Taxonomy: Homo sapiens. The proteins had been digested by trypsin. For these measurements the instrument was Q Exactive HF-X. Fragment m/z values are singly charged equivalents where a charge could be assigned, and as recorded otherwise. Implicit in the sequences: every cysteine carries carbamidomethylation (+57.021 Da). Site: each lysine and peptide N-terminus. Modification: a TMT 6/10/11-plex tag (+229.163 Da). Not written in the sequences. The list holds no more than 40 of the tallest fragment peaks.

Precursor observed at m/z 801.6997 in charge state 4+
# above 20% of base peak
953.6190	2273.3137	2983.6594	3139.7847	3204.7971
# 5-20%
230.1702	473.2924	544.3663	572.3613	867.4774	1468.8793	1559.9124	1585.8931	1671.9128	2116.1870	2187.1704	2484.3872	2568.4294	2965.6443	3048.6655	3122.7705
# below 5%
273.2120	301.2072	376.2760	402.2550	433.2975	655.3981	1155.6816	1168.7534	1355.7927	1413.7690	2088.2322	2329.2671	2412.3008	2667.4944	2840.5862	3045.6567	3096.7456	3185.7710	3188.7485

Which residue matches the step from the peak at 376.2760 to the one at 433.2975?
The gap equals 57.0215 and corresponds to glycine (G), which has a residue mass of 57.0215.

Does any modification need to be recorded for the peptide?
Yes, the peptide carries oxidation on M5.

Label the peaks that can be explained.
{"376.2760": "y1", "433.2975": "y2", "953.6190": "y4", "1155.6816": "y6", "1355.7927": "y8", "1468.8793": "y9", "2088.2322": "y12", "2273.3137": "y14", "301.2072": "b1", "402.2550": "b2", "473.2924": "b3", "572.3613": "b4", "2568.4294": "y17-CH4SO", "2667.4944": "y18-CH4SO", "655.3981": "b5-CH4SO", "867.4774": "b7-CH4SO", "1671.9128": "b12-CH4SO", "2187.1704": "b17-CH4SO", "273.2120": "a1", "544.3663": "a4", "230.1702": "intact tag"}

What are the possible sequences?
ATAVM[+15.9949]PDGQFKDISLSDYKGK 0.99

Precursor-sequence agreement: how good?
By calculation the m/z is 801.7003, which means an error of -0.7 ppm.

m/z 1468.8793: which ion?
The peak at m/z 1468.8793 comes from y9, that is, the last 9 residues (ISLSDYKGK), charge 1+.